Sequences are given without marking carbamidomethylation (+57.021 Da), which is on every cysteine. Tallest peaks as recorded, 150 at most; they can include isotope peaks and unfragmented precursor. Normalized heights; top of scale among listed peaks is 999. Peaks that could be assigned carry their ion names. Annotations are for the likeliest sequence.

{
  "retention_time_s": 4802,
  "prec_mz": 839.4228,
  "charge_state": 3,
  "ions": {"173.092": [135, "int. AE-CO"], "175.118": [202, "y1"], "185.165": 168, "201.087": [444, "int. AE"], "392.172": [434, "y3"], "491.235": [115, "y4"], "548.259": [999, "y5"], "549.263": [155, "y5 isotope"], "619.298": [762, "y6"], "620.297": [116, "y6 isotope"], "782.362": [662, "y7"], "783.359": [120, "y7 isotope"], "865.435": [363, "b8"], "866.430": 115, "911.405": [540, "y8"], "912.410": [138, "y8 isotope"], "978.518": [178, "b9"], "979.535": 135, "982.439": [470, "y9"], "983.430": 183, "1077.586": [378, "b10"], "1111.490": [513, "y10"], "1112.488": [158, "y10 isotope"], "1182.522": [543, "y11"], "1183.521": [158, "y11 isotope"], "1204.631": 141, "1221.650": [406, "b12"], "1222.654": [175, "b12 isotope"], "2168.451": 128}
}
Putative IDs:
  LESVHEGILVSGIAEAEYAGVCGR | 0.99
Monoisotopic mass: 2515.2377 Da | Error: +3.5 ppm | Matched intensity: 90% | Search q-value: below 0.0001 | Stretches of unproven order: L1-I8, S11-G12, C22-G23

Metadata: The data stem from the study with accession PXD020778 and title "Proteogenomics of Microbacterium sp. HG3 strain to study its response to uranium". The sample was prepared from Microbacterium sp. Protease used: trypsin. Mass spectrometer used: Q Exactive HF.